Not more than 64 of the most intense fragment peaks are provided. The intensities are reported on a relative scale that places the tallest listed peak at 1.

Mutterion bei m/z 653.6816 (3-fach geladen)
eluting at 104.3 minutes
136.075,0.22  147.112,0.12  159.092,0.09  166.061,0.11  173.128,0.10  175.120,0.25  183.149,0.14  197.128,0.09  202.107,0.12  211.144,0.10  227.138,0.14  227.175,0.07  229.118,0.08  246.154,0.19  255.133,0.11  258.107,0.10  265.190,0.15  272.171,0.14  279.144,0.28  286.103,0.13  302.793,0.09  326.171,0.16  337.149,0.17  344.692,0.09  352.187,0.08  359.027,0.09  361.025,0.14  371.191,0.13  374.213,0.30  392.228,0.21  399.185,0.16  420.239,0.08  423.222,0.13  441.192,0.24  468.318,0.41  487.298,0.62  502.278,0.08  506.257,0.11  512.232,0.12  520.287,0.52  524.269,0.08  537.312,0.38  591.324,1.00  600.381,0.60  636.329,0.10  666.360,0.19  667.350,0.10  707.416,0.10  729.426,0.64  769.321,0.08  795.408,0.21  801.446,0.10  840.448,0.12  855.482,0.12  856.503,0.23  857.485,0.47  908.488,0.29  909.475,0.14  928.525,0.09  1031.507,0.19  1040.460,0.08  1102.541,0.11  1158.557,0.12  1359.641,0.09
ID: (fo)-HLLQAPLDDAQEILQAR (prob. 0.85)
Modifications: formylation on the N-terminus
Elemental formula: C85H139N25O28
Theoretical neutral mass: 1958.0221 Da
Error: +0.4 ppm
Backbone bonds with an ion: 15 of 16
Source protein: Protein transport protein Sec23B (Sec23b, Q9D662)
Position in protein: 685-701
Precursor neutral mass: 1958.023 Da
Order taken from the database: none
Fragment matches: 175.120 [y1+], 246.154 [y2+], 374.213 [y3+], 487.298 [y4+], 600.381 [y5+], 729.426 [y6+], 857.485 [y7+], 928.525 [y8+], 1158.557 [y10+], 636.329 [y11++], 166.061 [b1+], 279.144 [b2+], 392.228 [b3+], 520.287 [b4+], 591.324 [b5+], 344.692 [b6++], 1031.507 [b9+], 1102.541 [b10+], 1359.641 [b12+], 840.448 [y7-NH3+], 420.239 [y7-H2O++], 502.278 [b4-H2O+], 183.149 [PL-CO internal], 211.144 [PL internal], 227.175 [LL internal], 229.118 [LD internal], 258.107 [QE internal], 326.171 [PLD internal], 371.191 [QEI internal], 512.232 [PLDDA internal]

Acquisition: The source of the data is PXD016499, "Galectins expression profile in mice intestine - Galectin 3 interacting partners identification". Sample from Mus musculus. The sample: strain: C57BL/6; material: jejunum enterocytes. Peptides were produced with trypsin as the protease. Ions fragmented via HCD.